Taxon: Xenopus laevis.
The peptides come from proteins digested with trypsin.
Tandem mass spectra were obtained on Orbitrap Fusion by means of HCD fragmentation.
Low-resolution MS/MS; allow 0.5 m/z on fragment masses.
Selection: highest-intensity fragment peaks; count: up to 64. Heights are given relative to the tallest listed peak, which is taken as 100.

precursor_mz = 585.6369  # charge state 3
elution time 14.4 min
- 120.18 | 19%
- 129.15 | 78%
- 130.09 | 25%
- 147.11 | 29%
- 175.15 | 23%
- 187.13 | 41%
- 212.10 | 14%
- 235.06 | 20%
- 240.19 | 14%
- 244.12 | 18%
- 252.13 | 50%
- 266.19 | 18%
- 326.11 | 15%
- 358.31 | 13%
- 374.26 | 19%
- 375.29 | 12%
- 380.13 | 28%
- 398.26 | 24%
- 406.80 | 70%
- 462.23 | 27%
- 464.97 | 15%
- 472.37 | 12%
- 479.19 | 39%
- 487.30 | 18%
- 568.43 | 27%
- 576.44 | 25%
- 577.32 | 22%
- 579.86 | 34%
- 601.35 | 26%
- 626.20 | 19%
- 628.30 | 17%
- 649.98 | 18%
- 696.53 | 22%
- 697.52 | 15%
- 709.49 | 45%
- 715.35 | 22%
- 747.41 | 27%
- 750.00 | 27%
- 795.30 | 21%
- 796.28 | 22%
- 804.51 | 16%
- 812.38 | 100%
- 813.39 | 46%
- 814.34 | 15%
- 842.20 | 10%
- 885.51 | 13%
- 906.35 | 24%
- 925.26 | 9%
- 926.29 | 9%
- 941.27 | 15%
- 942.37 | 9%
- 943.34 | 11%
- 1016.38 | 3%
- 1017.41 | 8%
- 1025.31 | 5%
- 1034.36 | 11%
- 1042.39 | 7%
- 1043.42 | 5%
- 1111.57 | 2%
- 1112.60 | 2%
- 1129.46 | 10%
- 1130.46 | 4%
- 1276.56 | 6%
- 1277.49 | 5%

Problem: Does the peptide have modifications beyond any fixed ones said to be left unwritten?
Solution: Nope.

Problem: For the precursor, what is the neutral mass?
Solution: Mass (neutral) 1753.889 Da, computed as (m/z − 1.00728) × 3.

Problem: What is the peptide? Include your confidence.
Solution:
1) NHQVFSTEPNNLKAR (prob. 0.99)

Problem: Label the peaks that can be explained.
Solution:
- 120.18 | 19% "immonium F"
- 129.15 | 78% "unknown"
- 130.09 | 25% "unknown"
- 147.11 | 29% "unknown"
- 175.15 | 23% "y1"
- 187.13 | 41% "unknown"
- 212.10 | 14% "unknown"
- 235.06 | 20% "b2-NH3"
- 240.19 | 14% "b4 2+"
- 244.12 | 18% "y4 2+"
- 252.13 | 50% "b2"
- 266.19 | 18% "unknown"
- 326.11 | 15% "unknown"
- 358.31 | 13% "y6 2+"
- 374.26 | 19% "y3"
- 375.29 | 12% "unknown"
- 380.13 | 28% "b3"
- 398.26 | 24% "unknown"
- 406.80 | 70% "y7 2+"
- 462.23 | 27% "b4-NH3 or y8-H2O 2+"
- 464.97 | 15% "unknown"
- 472.37 | 12% "b8 2+"
- 479.19 | 39% "b4"
- 487.30 | 18% "y4"
- 568.43 | 27% "unknown"
- 576.44 | 25% "unknown"
- 577.32 | 22% "unknown"
- 579.86 | 34% "p-H2O 3+"
- 601.35 | 26% "y5"
- 626.20 | 19% "unknown"
- 628.30 | 17% "unknown"
- 649.98 | 18% "unknown"
- 696.53 | 22% "unknown"
- 697.52 | 15% "unknown"
- 709.49 | 45% "unknown"
- 715.35 | 22% "y6"
- 747.41 | 27% "unknown"
- 750.00 | 27% "unknown"
- 795.30 | 21% "unknown"
- 796.28 | 22% "unknown"
- 804.51 | 16% "unknown"
- 812.38 | 100% "y7"
- 813.39 | 46% "y7 iso1"
- 814.34 | 15% "unknown"
- 842.20 | 10% "unknown"
- 885.51 | 13% "unknown"
- 906.35 | 24% "unknown"
- 925.26 | 9% "unknown"
- 926.29 | 9% "unknown"
- 941.27 | 15% "unknown"
- 942.37 | 9% "unknown"
- 943.34 | 11% "b8"
- 1016.38 | 3% "unknown"
- 1017.41 | 8% "unknown"
- 1025.31 | 5% "unknown"
- 1034.36 | 11% "unknown"
- 1042.39 | 7% "y9"
- 1043.42 | 5% "y9 iso1"
- 1111.57 | 2% "y10-H2O"
- 1112.60 | 2% "unknown"
- 1129.46 | 10% "y10"
- 1130.46 | 4% "y10 iso1"
- 1276.56 | 6% "y11"
- 1277.49 | 5% "y11 iso1"

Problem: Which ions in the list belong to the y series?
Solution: y1, y3, y4, y5, y6, y7, y9, y10 and y11.

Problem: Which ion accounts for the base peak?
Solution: m/z 812.38 = y7; the last 7 residues (PNNLKAR), charge 1+.